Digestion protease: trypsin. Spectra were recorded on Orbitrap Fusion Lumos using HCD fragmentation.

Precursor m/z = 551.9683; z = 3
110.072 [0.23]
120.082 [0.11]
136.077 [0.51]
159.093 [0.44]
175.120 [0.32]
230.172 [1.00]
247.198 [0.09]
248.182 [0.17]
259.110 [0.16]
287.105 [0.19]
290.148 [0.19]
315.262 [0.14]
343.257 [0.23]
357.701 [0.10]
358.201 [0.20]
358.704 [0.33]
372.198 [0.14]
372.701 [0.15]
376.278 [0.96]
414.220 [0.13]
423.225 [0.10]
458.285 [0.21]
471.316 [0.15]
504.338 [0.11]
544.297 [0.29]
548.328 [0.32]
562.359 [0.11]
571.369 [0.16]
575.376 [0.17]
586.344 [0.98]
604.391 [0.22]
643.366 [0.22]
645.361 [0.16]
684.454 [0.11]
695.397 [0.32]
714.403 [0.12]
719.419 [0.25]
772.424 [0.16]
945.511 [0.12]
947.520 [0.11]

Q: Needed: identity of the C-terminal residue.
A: Lysine (K).

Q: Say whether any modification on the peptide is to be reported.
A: Yes. Mods: a TMT 6/10/11-plex tag on the N-terminus, succinylation on K7 and a TMT 6/10/11-plex tag on K8.

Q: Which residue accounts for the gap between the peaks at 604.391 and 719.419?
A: A gap of 115.028 fits aspartate (D), residue mass 115.027.

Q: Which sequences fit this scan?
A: (tmt)-IQDWYDK(succ)K(tmt)
Estimated confidence: good

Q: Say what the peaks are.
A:
ion	m/z
y1	376.278
y2	604.391
y3	719.419
b1	343.257
b2	471.316
b3	586.344
b4	772.424
a1	315.262
immonium Y	136.077
immonium W	159.093
whole tag	230.172

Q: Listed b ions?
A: b1, b2, b3 and b4.

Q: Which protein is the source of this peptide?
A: Keratin, type I cytoskeletal 9 (KRT9, P35527, Homo sapiens), residues 185 to 192.